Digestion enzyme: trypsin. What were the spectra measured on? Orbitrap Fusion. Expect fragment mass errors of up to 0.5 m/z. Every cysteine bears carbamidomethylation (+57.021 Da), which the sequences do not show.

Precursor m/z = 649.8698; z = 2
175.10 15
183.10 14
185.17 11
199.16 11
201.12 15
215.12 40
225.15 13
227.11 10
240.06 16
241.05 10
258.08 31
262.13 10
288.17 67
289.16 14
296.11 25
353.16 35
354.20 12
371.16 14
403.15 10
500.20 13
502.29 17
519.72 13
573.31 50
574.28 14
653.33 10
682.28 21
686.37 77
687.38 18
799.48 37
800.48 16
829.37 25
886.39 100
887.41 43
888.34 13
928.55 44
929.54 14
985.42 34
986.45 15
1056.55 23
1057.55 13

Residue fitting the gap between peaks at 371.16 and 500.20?
With a residue mass of 129.04, glutamate (E) matches the gap of 129.04.

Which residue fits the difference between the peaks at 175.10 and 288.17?
A gap of 113.07 fits leucine or isoleucine (L/I), residue mass 113.08.

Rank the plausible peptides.
EIQEILAVDLR 99%

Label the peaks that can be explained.
y1: 175.10
a2: 215.12
b2-H2O: 225.15
y2: 288.17
b3-H2O: 353.16
b3: 371.16
y3: 403.15
b4: 500.20
y4: 502.29
y5: 573.31
y5 isotope: 574.28
y6: 686.37
y6 isotope: 687.38
y7: 799.48
y7 isotope: 800.48
y8: 928.55
y8 isotope: 929.54
y9: 1056.55
y9 isotope: 1057.55

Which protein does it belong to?
Transposase (Tery_3743, Q10Y78), residues 151 to 161.

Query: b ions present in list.
b3 and b4.

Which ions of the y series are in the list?
y1, y2, y3, y4, y5, y6, y7, y8 and y9.